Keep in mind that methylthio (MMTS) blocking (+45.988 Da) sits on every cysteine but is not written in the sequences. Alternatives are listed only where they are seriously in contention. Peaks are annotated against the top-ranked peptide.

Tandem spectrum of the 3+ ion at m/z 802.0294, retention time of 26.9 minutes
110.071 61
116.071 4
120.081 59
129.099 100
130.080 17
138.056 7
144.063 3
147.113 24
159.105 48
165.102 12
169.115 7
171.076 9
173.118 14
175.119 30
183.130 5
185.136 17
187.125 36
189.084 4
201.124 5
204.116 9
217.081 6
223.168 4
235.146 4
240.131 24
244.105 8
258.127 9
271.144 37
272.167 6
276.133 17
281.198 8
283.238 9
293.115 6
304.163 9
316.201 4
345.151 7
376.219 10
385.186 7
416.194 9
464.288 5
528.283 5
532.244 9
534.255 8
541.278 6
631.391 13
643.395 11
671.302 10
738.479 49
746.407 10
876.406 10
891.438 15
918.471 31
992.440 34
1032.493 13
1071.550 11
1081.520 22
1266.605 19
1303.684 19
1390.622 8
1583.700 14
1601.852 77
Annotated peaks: y1+ +K 147.113; y5+ 631.391; y5++ 316.201; y6+ +D 746.407; y8+ +GD 918.471; y9+ +Y 1081.520; y9++ 541.278; y11+ +GQ 1266.605; b2+ +(pyro)-QK 240.131; b4+ +YE 532.244; y2-NH3++ 116.071; y18-H2O++ 992.440; b3-H2O+ 385.186
Proposed sequence: (pyro)-QKYEEMSTSAGQYGDDLRNTK
Match probability: 0.90
Elemental formula: C100H154N28O39S; Theoretical neutral mass: 2403.0649 Da; Precursor error: +0.6 ppm; Share of listed intensity explained: 20%; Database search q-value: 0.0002; Measured neutral mass: 2403.066 Da; Order not shown by the fragments: Q1-K2, Y3-E4, E5-A10, G11-Q12, G14-D15, L17-T20

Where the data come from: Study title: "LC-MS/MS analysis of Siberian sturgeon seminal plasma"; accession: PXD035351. The sample originates from Acipenser baerii. Sample conditions: material: seminal plasma; treatment: LH-RH injection. Digestion was done with trypsin. The instrument used was Orbitrap Exploris 480.